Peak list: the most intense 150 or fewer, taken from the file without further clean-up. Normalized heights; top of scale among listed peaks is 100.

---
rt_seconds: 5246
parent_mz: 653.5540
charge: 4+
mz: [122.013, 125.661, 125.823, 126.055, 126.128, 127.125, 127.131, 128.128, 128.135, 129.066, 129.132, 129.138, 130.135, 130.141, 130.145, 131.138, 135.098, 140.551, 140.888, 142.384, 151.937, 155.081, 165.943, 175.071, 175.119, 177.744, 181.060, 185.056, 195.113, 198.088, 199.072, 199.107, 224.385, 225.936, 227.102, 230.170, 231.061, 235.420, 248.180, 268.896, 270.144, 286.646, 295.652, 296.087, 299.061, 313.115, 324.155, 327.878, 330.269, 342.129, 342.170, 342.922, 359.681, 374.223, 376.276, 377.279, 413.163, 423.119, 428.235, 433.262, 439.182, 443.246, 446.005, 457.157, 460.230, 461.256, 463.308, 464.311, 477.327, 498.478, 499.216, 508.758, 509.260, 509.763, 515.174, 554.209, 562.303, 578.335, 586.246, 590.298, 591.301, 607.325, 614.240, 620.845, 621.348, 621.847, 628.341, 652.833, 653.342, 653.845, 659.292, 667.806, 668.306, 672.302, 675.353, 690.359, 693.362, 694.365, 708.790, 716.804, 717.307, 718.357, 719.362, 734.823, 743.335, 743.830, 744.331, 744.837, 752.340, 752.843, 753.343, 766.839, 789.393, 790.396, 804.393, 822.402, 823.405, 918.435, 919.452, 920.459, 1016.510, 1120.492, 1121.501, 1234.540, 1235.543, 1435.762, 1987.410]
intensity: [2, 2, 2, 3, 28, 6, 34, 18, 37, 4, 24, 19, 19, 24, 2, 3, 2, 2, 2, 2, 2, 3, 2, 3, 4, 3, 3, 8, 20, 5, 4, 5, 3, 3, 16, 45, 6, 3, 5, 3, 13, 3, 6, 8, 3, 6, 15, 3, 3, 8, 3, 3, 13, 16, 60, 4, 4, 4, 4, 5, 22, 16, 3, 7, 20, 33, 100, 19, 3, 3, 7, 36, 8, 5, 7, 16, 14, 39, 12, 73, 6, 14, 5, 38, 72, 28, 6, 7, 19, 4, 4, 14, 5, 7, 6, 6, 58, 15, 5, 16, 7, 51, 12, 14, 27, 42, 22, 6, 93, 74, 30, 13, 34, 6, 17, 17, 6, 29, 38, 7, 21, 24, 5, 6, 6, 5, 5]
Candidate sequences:
1) [TMT6plex]-GSSEQAESDNM[Oxidation]DVPPEDDSK[TMT6plex] | 0.90
Chemical formula: C99[13C]8H169N25[15N]2O46S
Mass error: +8.6 ppm
Share of listed intensity explained: 61%
Cleavages seen: 15 of 19
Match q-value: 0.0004
Source protein: Interleukin enhancer-binding factor 3 (ILF3, Q12906)
Organism: Homo sapiens
Peaks accounted for: 126.128 tag reporter, 127.125 tag reporter, 127.131 tag reporter, 128.128 tag reporter, 128.135 tag reporter, 129.132 tag reporter, 129.138 tag reporter, 130.135 tag reporter, 130.141 tag reporter, 130.145 tag reporter, 131.138 tag reporter, 175.071 int. SS, 195.113 int. PP, 199.107 int. PE-CO, 227.102 int. PE, 230.170 cleaved tag, 231.061 int. DD, 324.155 int. PPE, 342.129 int. PED, 374.223 b2, 376.276 y1, 377.279 y1 isotope, 433.262 a3, 439.182 int. PPED, 443.246 b3-H2O, 457.157 int. PEDD, 460.230 y6^2+, 461.256 b3, 463.308 y2, 464.311 y2 isotope, 508.758 y7^2+, 509.260 y7^2+ isotope, 509.763 y7^2+ 2nd isotope, 554.209 int. PPEDD, 562.303 a4, 578.335 y3, 590.298 b4, 591.301 b4 isotope, 675.353 y4-H2O, 690.359 a5, 693.362 y4, 694.365 y4 isotope, 718.357 b5, 719.362 b5 isotope, 789.393 b6, 790.396 b6 isotope, 804.393 y5-H2O, 822.402 y5, 823.405 y5 isotope, 918.435 b7, 919.452 y6, 920.459 y6 isotope, 1016.510 y7, 1120.492 b9, 1121.501 b9 isotope, 1234.540 b10, 1235.543 b10 isotope

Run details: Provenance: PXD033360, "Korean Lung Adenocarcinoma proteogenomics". The sample under study is from Homo sapiens. Experimental condition: material: lung tissue; clinical group: never-smoker lung adenocarcinoma without EGFR or ALK alteration; extract: tryptic peptides, high-pH reversed-phase fraction, global proteome; fraction: 20. Protease for the digest: trypsin. The fragmentation method was HCD, and the measurements were made on Q Exactive.